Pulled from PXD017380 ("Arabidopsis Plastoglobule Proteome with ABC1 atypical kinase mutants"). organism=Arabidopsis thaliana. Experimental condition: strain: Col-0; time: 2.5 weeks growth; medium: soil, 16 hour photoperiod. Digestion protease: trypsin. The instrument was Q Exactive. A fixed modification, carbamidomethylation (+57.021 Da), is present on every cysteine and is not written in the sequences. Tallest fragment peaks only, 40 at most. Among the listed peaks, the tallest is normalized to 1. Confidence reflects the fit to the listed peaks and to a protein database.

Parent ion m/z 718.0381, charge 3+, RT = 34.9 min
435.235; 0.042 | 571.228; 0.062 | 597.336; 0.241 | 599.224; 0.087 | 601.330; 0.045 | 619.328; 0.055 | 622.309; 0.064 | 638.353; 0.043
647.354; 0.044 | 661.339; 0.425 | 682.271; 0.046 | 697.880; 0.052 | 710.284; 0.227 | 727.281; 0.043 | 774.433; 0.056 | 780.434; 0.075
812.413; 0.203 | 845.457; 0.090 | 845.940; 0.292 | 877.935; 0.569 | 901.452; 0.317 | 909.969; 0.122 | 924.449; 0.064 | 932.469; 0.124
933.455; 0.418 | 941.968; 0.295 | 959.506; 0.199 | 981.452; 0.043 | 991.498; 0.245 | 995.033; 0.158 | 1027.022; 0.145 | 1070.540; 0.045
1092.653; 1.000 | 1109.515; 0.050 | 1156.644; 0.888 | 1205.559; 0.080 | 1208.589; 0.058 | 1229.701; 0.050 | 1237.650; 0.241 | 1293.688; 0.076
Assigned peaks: [(435.24, "y3"), (661.34, "y5"), (845.46, "y7"), (1156.64, "y10"), (1293.69, "y11"), (647.35, "y11 2+"), (697.88, "y12 2+"), (812.41, "y14 2+"), (877.94, "y15 2+"), (941.97, "y16 2+"), (991.50, "y17 2+"), (1027.02, "y18 2+"), (597.34, "y5-CH4SO"), (1229.70, "y11-CH4SO"), (638.35, "y11-H2O 2+"), (845.94, "y15-CH4SO 2+"), (909.97, "y16-CH4SO 2+"), (933.46, "y16-NH3 2+"), (959.51, "y17-CH4SO 2+")]
Suggested sequence: VAVQMNDTHPTLAIPELM(ox)R [99%]
Chemical formula: C92H154N26O29S2; Observed mass: 2151.092 Da; Order taken from the database: N6-D7, P10-L12, A13-I14, P15-E16, L17-R19